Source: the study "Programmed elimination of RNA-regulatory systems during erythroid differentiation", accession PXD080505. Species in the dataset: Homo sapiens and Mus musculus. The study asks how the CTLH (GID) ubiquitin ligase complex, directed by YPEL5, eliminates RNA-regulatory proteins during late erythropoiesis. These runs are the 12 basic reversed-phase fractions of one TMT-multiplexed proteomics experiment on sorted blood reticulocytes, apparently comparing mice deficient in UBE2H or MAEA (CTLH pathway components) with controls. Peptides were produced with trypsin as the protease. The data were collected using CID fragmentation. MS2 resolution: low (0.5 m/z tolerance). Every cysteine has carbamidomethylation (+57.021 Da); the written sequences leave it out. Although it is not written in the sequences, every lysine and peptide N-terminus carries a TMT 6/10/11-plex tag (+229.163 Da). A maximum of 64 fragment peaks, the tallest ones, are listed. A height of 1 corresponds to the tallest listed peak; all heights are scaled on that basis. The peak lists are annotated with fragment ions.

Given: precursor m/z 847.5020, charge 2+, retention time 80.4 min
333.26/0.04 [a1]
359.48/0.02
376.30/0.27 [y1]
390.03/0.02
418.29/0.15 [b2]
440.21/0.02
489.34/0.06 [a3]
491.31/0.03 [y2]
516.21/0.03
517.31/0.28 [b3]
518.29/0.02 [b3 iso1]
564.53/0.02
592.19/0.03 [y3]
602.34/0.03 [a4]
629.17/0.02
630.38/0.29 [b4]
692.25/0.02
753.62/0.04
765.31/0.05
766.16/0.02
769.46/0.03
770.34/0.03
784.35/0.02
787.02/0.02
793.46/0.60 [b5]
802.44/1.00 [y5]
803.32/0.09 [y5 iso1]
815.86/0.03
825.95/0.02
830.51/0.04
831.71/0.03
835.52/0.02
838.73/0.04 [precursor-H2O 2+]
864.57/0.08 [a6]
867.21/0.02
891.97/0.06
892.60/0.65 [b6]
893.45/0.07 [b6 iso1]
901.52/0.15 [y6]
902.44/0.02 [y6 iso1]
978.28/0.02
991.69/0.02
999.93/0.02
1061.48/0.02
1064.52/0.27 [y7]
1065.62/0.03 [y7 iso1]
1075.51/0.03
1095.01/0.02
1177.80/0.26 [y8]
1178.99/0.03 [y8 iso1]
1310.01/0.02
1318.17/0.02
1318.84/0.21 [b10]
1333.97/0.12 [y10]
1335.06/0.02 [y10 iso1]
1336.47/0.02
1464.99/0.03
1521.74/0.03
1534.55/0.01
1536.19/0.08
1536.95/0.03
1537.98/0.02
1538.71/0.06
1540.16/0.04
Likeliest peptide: MGVIYVPLTDK, 99%
Molecular formula: C73[13C]8H134N14[15N]2O20S
Mass error: +0.3 ppm
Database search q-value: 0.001
Neutral mass: 1692.989 Da
Residues whose order the peaks leave open: P7-L8